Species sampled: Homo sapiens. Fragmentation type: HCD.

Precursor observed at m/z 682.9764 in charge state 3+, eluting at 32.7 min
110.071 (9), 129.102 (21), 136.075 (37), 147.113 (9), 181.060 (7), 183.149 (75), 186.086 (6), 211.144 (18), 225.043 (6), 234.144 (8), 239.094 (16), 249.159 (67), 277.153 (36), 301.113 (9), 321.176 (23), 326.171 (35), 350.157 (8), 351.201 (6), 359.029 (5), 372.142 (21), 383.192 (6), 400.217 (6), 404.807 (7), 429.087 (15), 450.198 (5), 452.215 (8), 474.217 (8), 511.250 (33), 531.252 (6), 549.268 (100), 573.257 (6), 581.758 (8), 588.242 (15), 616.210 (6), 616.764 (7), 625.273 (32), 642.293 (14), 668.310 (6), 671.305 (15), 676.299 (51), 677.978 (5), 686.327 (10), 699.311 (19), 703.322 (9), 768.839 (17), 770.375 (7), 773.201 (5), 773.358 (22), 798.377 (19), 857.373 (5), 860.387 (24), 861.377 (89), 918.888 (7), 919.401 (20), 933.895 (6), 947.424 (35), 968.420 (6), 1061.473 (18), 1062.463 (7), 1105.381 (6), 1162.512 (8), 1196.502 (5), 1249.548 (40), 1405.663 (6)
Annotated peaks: y1 147.113, y2 234.144, y3 321.176, y4 452.215, y5 549.268, y6 686.327, y7 773.358, y8 860.387, y9 947.424, y9^2+ 474.217, y10 1061.473, y11 1162.512, y11^2+ 581.758, y12 1249.548, y12^2+ 625.273, y14^2+ 703.322, y15^2+ 768.839, y17^2+ 861.377, y18^2+ 918.888, b2 211.144, b3 326.171, b4 383.192, b5 511.250, b6 642.293, b7 699.311, b8 798.377, y1-H2O 129.102, y5-H2O 531.252, y6-H2O 668.310, y12-NH3^2+ 616.764, a2 183.149, internal-GQ 186.086, internal-DGQ 301.113, imm(H) 110.071
Assignment: PLDGQMGVSTNSSSHPMSSK
Posterior probability: 99%
Lower-ranked matches: none
Modified residues: none | Chemical formula: C82H135N25O32S2 | Precursor error: -3.5 ppm | Intensity explained: 65% | From protein: Mediator of RNA polymerase II transcription subunit 1 (MED1, Q15648) | Species: Homo sapiens | Order taken from the database: P1-L2